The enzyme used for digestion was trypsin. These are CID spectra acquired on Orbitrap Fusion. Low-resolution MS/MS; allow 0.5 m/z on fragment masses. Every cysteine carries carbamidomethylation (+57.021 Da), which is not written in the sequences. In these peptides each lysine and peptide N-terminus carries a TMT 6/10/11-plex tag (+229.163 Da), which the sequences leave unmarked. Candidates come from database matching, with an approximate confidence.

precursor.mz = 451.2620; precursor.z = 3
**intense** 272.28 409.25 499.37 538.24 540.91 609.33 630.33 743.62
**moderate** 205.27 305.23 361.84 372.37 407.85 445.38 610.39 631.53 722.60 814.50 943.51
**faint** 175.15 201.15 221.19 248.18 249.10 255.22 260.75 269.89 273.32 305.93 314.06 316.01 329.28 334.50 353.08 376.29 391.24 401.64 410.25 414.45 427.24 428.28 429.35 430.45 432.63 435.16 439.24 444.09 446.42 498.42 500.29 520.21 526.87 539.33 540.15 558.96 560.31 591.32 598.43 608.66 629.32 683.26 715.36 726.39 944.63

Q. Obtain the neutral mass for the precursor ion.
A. 1350.764 Da. Working: subtract the proton mass 1.00728 from the m/z, then multiply by 3.

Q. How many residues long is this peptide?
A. The peptide has 10 residues.

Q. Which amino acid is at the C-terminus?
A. The residue is arginine (R).

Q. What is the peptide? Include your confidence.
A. VVAMLAEHPR
Match confidence: 0.99

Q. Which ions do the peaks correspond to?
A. 175.15 is y(1), 205.27 is y(3)++, 272.28 is y(2), 305.23 is y(5)++, 329.28 is b(1), 361.84 is y(6)++, 372.37 is b(5)++, 391.24 is y(3)-H2O, 407.85 is b(6)++, 409.25 is y(3), 427.24 is y(7)++, 428.28 is b(2), 429.35 is b(2) 13C, 445.38 is prec-H2O+++, 499.37 is b(3), 500.29 is b(3) 13C, 520.21 is y(4)-H2O, 538.24 is y(4), 539.33 is y(4) 13C, 540.91 is b(8)++, 609.33 is y(5), 610.39 is y(5) 13C, 630.33 is b(4), 631.53 is b(4) 13C, 722.60 is y(6), 743.62 is b(5), 814.50 is b(6), 943.51 is b(7), 944.63 is b(7) 13C

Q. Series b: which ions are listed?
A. b1, b2, b3, b4, b5, b6, b7 and b8.